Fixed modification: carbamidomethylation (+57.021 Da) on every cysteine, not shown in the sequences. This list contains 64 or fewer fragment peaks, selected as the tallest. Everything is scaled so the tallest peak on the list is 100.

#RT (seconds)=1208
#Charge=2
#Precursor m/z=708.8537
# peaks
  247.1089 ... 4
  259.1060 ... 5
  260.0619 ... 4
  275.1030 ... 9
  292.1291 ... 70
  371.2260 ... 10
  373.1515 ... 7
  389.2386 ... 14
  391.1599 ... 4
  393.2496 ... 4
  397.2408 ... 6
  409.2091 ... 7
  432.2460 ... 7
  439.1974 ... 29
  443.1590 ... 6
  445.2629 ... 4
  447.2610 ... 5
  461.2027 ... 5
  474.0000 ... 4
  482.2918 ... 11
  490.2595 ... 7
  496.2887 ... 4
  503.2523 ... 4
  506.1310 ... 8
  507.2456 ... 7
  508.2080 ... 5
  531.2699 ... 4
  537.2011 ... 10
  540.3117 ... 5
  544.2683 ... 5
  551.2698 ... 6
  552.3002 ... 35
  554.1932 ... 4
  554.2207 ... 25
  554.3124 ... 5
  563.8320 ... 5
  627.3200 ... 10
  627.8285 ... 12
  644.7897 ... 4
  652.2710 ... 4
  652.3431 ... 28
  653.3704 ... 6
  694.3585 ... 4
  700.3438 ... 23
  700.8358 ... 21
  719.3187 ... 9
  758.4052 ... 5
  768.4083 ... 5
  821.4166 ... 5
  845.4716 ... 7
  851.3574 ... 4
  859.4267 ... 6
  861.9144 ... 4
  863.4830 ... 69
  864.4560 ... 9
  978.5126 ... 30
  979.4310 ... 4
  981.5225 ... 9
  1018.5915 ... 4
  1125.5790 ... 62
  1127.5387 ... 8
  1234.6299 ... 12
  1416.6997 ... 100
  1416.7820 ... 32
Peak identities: 275.10 b2-NH3; 292.13 b2; 371.23 y3-H2O; 389.24 y3; 391.16 QFD internal; 432.25 y7(2+); 439.20 b3; 507.25 LTYE internal; 537.20 b4-NH3; 552.30 y4; 554.22 b4; 627.32 y10(2+); 700.34 prec-NH3(2+); 845.47 y7-H2O; 863.48 y7; 978.51 y8; 1125.58 y9; 1416.70 prec
Suggested sequence: YQFDPLTYEIK (0.99)
Mass error: -3.1 ppm
Backbone bonds with an ion: 6 of 10
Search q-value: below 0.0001
From protein: Phosphatidylinositol 4,5-bisphosphate-binding protein SLM1 (SLM1, P40485)
Protein positions: 461-471
Organism: Saccharomyces cerevisiae
Neutral mass: 1415.693 Da
Order taken from the database: P5-T7, E9-K11

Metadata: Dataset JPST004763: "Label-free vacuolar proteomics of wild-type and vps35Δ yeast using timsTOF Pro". Organism(s): Saccharomyces cerevisiae. Conditions of this sample: strain: BY4741; material: isolated vacuoles; genotype: vps35 deletion; time: stationary phase. Peptides were produced with trypsin as the protease. Instrument of acquisition: timsTOF Pro.